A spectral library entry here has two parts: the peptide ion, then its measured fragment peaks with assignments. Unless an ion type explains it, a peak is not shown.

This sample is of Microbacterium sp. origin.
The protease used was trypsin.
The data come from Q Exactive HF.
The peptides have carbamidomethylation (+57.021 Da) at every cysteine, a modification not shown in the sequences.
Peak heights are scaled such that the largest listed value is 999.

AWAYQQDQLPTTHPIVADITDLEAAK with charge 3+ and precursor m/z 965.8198
207.11=116 "int(AY-CO)" / 218.15=41 "y2" / 230.13=348 "a2"
235.11=63 "int(AY)" / 244.09=58 "int(QD)" / 257.12=47 "int(QQ)"
258.12=999 "b2" / 289.19=148 "y3" / 292.13=153 "int(YQ)"
329.16=571 "b3" / 372.15=148 "int(QQD)" / 437.22=145 "int(PTTH)"
531.32=134 "y5" / 620.28=50 "b5" / 747.38=59 "y7"
860.47=77 "y8" / 975.50=58 "y9" / 1046.54=129 "y10"
1145.61=65 "y11" / 1355.74=449 "y13" / 1492.79=54 "y14"
1791.93=247 "y17"
Estimated confidence: 99%